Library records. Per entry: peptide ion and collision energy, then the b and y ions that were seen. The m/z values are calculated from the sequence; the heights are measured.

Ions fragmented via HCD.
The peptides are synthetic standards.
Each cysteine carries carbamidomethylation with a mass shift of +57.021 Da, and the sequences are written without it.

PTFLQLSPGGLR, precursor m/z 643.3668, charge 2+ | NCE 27
175.119 8 y_1
199.108 26 b_2
346.176 40 b_3
402.246 3 y_4
414.240 4 y_8²⁺
459.260 29 b_4
470.782 3 y_9²⁺
499.299 65 y_5
544.317 7 y_10²⁺
586.331 100 y_6
587.319 52 b_5
594.840 3 y_11²⁺
699.415 84 y_7
700.403 42 b_6
787.435 15 b_7
827.473 84 y_8
940.557 38 y_9
1087.626 40 y_10
1111.615 2 b_11
1188.674 11 y_11

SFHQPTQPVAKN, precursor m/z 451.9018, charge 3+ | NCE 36
133.061 10 y_1
235.108 5 b_2
250.616 5 b_4²⁺
261.156 46 y_2
264.661 25 y_5²⁺
299.143 2 b_5²⁺
332.193 55 y_3
349.666 6 b_6²⁺
372.167 66 b_3
431.261 21 y_4
500.225 100 b_4
528.314 76 y_5
597.278 6 b_5
698.326 9 b_6
826.384 3 b_7

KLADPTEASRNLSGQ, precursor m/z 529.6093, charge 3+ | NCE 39
147.076 79 y_1
204.098 52 y_2
242.186 13 b_2
291.130 10 y_3
313.223 18 b_3
428.250 100 b_4
525.303 6 b_5
535.285 5 b_10²⁺
592.307 16 b_11²⁺
626.351 14 b_6
648.849 5 b_12²⁺
674.358 5 y_6
692.365 4 b_13²⁺
720.876 3 b_14²⁺
755.393 14 b_7
761.390 23 y_7
826.430 2 b_8
832.427 30 y_8
961.470 15 y_9